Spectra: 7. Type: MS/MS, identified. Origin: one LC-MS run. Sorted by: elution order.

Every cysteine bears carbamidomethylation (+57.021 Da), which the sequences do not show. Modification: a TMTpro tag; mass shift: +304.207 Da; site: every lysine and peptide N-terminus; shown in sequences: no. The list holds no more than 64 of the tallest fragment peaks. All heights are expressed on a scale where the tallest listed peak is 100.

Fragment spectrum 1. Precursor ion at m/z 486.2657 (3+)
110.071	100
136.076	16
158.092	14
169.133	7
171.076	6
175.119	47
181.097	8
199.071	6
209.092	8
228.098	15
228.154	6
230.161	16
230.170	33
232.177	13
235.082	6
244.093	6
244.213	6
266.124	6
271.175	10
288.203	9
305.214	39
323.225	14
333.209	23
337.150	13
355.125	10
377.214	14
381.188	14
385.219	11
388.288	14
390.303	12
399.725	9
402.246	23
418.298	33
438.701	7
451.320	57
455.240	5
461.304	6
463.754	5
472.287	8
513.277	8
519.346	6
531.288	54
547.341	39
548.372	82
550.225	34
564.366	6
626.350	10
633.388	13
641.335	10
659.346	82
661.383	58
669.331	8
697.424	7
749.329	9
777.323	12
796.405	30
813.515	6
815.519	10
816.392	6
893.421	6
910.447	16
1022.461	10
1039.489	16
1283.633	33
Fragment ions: 175.119 = y1 | 288.203 = y2 | 402.246 = y3 | 531.288 = y4 | 659.346 = y5 | 796.405 = y6 | 910.447 = y7 | 1039.489 = y8 | 418.298 = b1 | 547.341 = b2 | 661.383 = b3 | 399.725 = b4^2+ | 463.754 = b5^2+ | 158.092 = y1-NH3 | 271.175 = y2-NH3 | 385.219 = y3-NH3 | 513.277 = y4-H2O | 641.335 = y5-H2O | 893.421 = y7-NH3 | 1022.461 = y8-NH3 | 455.240 = b5-NH3^2+ | 390.303 = a1 | 519.346 = a2 | 633.388 = a3 | 244.093 = internal EN | 266.124 = internal HQ | 110.071 = imm. H | 305.214 = intact tag
Call: LENHQENLR
Conf.: 99%
Modified residues: only the fixed ones | Chemical formula: C55[13C]7H102N18[15N]2O20 | Organism: Mus musculus | Neutral mass: 1455.775 Da

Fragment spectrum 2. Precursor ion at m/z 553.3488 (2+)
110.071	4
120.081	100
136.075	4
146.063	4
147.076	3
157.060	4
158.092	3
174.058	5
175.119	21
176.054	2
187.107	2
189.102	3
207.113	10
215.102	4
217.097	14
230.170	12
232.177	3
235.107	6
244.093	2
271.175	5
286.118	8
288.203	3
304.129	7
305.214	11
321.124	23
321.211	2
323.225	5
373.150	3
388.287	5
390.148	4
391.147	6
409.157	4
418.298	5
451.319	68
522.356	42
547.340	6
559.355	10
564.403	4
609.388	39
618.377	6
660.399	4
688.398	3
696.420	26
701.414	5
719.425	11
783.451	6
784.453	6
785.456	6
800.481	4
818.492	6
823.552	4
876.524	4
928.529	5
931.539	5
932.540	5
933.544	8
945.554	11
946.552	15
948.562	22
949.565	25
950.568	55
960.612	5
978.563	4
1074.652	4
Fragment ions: 175.119 = y1 | 288.203 = y2 | 559.355 = y5 | 688.398 = y6 | 418.298 = b1 | 547.340 = b2 | 618.377 = b3 | 719.425 = b4 | 818.492 = b5 | 158.092 = y1-NH3 | 271.175 = y2-NH3 | 701.414 = b4-H2O | 800.481 = b5-H2O | 305.214 = intact tag
Call: LEATVLR
Conf.: 90%
Modified residues: only the fixed ones | Chemical formula: C43[13C]7H89N11[15N]2O14 | Organism: Mus musculus | Neutral mass: 1104.683 Da

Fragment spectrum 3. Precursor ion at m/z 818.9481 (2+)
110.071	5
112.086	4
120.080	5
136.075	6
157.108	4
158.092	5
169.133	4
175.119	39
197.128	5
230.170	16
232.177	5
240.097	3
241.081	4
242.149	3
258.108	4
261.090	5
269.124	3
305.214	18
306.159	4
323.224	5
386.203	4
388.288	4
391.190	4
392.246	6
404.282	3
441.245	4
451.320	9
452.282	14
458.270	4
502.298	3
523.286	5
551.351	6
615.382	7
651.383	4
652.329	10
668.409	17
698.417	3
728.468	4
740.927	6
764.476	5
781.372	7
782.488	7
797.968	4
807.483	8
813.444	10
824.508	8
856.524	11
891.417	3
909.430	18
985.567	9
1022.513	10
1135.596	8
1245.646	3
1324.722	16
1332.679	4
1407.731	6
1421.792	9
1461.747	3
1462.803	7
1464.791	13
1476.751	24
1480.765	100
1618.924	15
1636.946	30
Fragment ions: 175.119 = y1 | 502.298 = y4 | 615.382 = y5 | 728.468 = y6 | 856.524 = y7 | 985.567 = y8 | 1245.646 = y10 | 392.246 = b1 | 523.286 = b2 | 652.329 = b3 | 781.372 = b4 | 909.430 = b5 | 1022.513 = b6 | 1135.596 = b7 | 157.108 = y1-H2O | 158.092 = y1-NH3 | 386.203 = y3-NH3 | 891.417 = b5-H2O | 112.086 = imm. R-NH3 | 305.214 = intact tag
Call: SMEEQLLVVER
Conf.: 99%
Modified residues: only the fixed ones | Chemical formula: C64[13C]7H122N16[15N]2O23S | Organism: Mus musculus | Neutral mass: 1635.882 Da

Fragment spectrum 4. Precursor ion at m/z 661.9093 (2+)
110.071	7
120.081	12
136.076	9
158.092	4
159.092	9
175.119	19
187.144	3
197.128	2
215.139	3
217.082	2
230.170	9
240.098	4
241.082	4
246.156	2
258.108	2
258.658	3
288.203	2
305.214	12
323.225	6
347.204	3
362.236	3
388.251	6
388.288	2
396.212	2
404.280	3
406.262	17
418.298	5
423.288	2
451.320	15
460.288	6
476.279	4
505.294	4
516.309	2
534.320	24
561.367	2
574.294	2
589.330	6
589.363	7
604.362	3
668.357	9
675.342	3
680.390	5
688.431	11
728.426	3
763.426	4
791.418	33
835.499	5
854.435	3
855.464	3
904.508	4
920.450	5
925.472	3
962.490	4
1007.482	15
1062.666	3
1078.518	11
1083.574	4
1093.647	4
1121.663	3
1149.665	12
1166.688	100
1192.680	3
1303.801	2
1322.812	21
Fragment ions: 175.119 = y1 | 288.203 = y2 | 362.236 = b1 | 476.279 = b2 | 589.363 = b3 | 688.431 = b4 | 835.499 = b5 | 158.092 = y1-NH3 | 561.367 = a3 | 1322.812 = parent | 120.081 = imm. F | 305.214 = intact tag
Call: GNIVFVTLR
Conf.: 90%
Modified residues: only the fixed ones | Chemical formula: C55[13C]7H104N14[15N]2O15 | Organism: Mus musculus | Neutral mass: 1321.804 Da
Further peaks fit a co-eluting peptide: AEYWAVSSLTGENVR (3+), giving 505.294 = b2 | 574.294 = y5 | 668.357 = b3 | 675.342 = y6 | 854.435 = b4 | 925.472 = b5 | 962.490 = y9

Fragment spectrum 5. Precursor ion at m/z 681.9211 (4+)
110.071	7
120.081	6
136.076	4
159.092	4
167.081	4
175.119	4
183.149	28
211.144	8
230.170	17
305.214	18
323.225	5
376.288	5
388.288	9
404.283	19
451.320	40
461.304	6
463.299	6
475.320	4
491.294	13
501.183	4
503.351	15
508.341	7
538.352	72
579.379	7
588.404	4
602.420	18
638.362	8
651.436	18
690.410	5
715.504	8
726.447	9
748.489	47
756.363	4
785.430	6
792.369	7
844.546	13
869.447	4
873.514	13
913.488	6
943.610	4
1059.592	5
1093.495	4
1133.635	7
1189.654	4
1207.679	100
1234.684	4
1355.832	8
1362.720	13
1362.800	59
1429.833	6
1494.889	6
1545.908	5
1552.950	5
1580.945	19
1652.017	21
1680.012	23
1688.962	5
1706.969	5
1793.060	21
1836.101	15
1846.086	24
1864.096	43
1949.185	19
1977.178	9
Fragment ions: 451.320 = y1 | 538.352 = y2 | 651.436 = y3 | 748.489 = y4 | 404.283 = b1 | 503.351 = b2 | 602.420 = b3 | 715.504 = b4 | 844.546 = b5 | 943.610 = b6 | 1355.832 = b9 | 1580.945 = b11 | 1680.012 = b12 | 1864.096 = b14 | 1977.178 = b15 | 1846.086 = b14-H2O | 376.288 = a1 | 1552.950 = a11 | 1652.017 = a12 | 1836.101 = a14 | 1949.185 = a15 | 183.149 = internal IP-CO | 211.144 = internal IP | 305.214 = intact tag
Call: VVVLEVQQRPQVPSIPISK
Conf.: 99%
Modified residues: only the fixed ones | Chemical formula: C112[13C]14H216N28[15N]4O33 | Organism: Mus musculus | Neutral mass: 2723.655 Da

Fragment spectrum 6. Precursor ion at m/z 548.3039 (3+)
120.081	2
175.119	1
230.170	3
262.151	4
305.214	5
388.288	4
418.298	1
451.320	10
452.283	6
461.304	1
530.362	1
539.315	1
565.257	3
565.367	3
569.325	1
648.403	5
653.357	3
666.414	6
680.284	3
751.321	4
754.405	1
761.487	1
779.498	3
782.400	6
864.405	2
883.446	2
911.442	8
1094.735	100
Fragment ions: 175.119 = y1 | 262.151 = y2 | 565.257 = y5 | 680.284 = y6 | 751.321 = y7 | 864.405 = y8 | 452.283 = b1 | 565.367 = b2 | 666.414 = b3 | 779.498 = b4 | 648.403 = b3-H2O | 761.487 = b4-H2O | 120.081 = imm. F | 305.214 = intact tag
Call: FITLLADTSDSR
Conf.: 99%
Modified residues: only the fixed ones | Chemical formula: C66[13C]7H120N16[15N]2O24 | Organism: Mus musculus | Neutral mass: 1641.890 Da

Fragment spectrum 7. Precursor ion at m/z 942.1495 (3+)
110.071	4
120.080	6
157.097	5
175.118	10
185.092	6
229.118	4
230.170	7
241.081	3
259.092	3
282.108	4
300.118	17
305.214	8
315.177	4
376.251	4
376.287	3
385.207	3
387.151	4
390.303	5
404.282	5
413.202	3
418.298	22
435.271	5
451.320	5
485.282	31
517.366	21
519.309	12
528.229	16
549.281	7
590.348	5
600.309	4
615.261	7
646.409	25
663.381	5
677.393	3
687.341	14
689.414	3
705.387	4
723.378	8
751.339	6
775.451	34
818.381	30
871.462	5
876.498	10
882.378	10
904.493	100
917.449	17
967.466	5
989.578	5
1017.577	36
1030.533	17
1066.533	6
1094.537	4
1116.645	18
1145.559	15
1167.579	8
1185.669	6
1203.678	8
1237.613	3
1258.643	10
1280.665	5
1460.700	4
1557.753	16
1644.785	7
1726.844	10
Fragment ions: 175.118 = y1 | 549.281 = y5 | 751.339 = y7 | 882.378 = y8 | 1094.537 = y10 | 418.298 = b1 | 517.366 = b2 | 646.409 = b3 | 775.451 = b4 | 904.493 = b5 | 1017.577 = b6 | 1116.645 = b7 | 1203.678 = b8 | 315.177 = y3-CH4SO | 485.282 = y5-CH4SO | 600.309 = y6-CH4SO | 687.341 = y7-CH4SO | 818.381 = y8-CH4SO | 917.449 = y9-CH4SO | 1030.533 = y10-CH4SO | 1145.559 = y11-CH4SO | 1258.643 = y12-CH4SO | 1460.700 = y14-CH4SO | 1557.753 = y15-CH4SO | 1644.785 = y16-CH4SO | 1185.669 = b8-H2O | 390.303 = a1 | 876.498 = a5 | 989.578 = a6 | 157.097 = internal SP-CO | 185.092 = internal SP | 229.118 = internal VE | 241.081 = internal EE-H2O | 259.092 = internal EE | 282.108 = internal PSD-H2O | 300.118 = internal PSD | 387.151 = internal SPSD | 413.202 = internal PSDL | 528.229 = internal PSDLD | 305.214 = intact tag
Call: LVEEEIVSPSDLDLVMSDGLGM[Oxidation]R
Conf.: 99%
Modified residues: oxidation on M22 | Chemical formula: C114[13C]7H203N27[15N]2O43S2 | Organism: Mus musculus | Neutral mass: 2823.427 Da

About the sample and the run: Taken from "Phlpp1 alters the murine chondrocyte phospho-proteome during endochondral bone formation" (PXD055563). Source species: Mus musculus. Sample conditions: material: chondrocytes; extract: total protein (unenriched); fraction: 05. Peptides were produced with trypsin as the protease. Spectrometer: Orbitrap Fusion Lumos.